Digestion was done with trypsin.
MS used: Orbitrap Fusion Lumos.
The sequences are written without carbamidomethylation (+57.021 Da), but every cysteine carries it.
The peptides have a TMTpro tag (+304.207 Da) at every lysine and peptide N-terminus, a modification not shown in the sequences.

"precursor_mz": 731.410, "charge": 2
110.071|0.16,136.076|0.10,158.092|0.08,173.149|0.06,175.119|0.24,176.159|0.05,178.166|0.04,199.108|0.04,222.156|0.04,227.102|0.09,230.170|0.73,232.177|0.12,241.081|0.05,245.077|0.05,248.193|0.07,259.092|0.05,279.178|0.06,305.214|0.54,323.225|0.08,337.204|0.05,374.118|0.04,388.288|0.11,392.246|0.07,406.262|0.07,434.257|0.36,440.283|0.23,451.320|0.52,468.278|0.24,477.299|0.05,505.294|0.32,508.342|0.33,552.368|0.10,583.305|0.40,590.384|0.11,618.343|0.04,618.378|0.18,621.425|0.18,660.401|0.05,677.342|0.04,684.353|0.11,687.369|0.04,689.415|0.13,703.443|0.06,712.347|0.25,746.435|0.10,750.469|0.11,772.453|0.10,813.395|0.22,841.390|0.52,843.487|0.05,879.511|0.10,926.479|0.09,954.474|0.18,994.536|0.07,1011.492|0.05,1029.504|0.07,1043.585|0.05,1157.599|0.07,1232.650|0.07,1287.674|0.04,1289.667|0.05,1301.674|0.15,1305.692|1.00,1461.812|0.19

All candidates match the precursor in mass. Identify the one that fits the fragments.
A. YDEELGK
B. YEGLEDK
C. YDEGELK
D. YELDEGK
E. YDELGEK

Selected: A, YDEELGK. b and y ions matched in the spectrum: 12 for A, 4 for B, 8 for C, 6 for D and 8 for E.

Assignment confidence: 0.99
Assigned peaks:
ion	m/z
y1	451.320
y2	508.342
y3	621.425
y4	750.469
y5	879.511
y6	994.536
b1	468.278
b2	583.305
b3	712.347
b4	841.390
b5	954.474
b6	1011.492
a1	440.283
a3	684.353
a4	813.395
a5	926.479
p	1461.812
internal DEE	374.118
immonium Y	136.076
intact tag	305.214